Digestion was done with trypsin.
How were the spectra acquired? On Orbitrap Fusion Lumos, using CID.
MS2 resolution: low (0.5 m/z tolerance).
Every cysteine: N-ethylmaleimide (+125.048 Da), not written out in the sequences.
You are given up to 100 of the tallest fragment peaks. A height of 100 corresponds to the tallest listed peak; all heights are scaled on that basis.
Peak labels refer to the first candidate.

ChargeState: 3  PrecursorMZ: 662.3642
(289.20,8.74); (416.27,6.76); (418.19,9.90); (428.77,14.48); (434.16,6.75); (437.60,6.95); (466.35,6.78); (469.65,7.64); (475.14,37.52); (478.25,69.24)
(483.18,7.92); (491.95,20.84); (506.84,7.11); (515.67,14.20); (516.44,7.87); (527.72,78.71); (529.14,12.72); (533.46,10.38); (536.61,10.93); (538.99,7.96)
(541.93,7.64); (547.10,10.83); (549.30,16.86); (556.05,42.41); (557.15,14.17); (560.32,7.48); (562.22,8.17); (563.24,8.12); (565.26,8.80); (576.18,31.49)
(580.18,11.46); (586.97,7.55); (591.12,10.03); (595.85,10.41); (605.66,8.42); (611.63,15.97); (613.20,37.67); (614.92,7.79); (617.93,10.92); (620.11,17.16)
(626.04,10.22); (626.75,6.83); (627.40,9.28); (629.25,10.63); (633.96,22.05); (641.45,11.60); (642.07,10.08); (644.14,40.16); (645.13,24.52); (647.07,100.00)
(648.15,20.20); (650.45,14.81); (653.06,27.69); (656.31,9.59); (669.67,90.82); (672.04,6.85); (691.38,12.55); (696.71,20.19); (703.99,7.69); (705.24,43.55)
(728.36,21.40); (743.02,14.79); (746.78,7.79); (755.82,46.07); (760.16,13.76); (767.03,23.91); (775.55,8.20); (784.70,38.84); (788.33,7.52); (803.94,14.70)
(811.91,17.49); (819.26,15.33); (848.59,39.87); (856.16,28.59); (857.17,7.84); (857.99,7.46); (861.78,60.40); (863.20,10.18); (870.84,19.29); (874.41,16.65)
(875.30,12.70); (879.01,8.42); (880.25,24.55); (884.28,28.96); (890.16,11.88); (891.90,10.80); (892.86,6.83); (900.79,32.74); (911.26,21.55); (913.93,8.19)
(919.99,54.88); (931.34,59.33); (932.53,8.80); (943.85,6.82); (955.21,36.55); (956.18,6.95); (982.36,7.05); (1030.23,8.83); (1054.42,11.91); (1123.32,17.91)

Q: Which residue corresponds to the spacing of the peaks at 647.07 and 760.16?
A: gap=113.09; residue=leucine or isoleucine (L/I); residue mass=113.08

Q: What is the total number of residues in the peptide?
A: 19 residues.

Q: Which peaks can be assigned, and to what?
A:
  647.07 y7
  669.67 b12++
  527.72 b9++
  478.25 b8++
  931.34 y10
  919.99 b18++
  755.82 b14++
  705.24 b13++
  556.05 b10++
  848.59 b16++
  784.70 b15++
  613.20 b11++
  475.14 y5
  955.21 b8
  576.18 y6
  884.28 b17++
  856.16 b7
  648.15 y7 iso1
  874.41 y9
  428.77 b7++ or y9-H2O++
  515.67 y11++
  760.16 y8
  1054.42 b9
  418.19 y4
  656.31 precursor-H2O+++
  1030.23 y11
  932.53 y10 iso1
  565.26 y12++
  289.20 y3
  857.17 b7 iso1
  746.78 b14-H2O++
  437.60 y9++
  956.18 b8 iso1
  466.35 y10++

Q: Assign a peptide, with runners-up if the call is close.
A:
1. RFPNIDIVVGNIATGEAAK - 0.99

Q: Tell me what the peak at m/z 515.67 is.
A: The ion observed at m/z 515.67 is y11++. It represents the last 11 residues (VGNIATGEAAK), charge 2+.

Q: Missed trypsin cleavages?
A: 1 altogether: after R1.